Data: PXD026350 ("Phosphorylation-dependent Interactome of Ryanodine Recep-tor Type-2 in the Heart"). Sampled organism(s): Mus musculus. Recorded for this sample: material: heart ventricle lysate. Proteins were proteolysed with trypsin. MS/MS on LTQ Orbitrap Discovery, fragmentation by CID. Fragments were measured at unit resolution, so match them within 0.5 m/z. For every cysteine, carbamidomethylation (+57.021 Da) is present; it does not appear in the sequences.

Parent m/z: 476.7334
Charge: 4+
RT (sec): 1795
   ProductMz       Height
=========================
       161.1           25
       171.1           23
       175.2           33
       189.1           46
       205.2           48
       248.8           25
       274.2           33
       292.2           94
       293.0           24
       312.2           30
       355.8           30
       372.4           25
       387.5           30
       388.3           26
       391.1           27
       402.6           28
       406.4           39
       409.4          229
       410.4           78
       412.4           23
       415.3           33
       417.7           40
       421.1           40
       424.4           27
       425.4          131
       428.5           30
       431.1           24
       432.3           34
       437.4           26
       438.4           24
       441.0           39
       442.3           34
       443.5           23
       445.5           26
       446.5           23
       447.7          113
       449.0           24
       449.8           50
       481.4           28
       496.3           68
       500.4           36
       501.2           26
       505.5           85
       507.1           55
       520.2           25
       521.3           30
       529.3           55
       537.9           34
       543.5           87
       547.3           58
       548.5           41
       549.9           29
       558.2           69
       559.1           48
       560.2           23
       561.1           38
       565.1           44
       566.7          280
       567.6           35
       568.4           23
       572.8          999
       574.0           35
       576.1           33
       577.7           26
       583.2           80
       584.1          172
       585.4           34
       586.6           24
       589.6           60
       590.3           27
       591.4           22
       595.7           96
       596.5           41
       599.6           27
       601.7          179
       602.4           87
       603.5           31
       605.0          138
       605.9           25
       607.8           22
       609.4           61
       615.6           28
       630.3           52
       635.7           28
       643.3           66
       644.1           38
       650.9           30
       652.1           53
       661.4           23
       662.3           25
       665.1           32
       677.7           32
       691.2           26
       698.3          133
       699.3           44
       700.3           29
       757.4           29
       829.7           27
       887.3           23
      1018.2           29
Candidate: TSSDTAKVTN[Deamidated]SLDSSPHR
Confidence in the match: 95%
Mass error: +6.6 ppm
Species: Mus musculus
Precursor neutral mass: 1902.904 Da
Order taken from the database: S3-D4, T5-L12
Peak assignments: 175.2 y1, 189.1 b2, 292.2 y5++, 312.2 y2, 409.4 y3, 410.4 y3 M+1, 496.3 y4, 505.5 y14+++, 566.7 y16-H2O+++, 572.8 y16+++, 583.2 y5, 595.7 y17-H2O+++ or b12-NH3++, 601.7 y17+++, 698.3 y6, 699.3 y6 M+1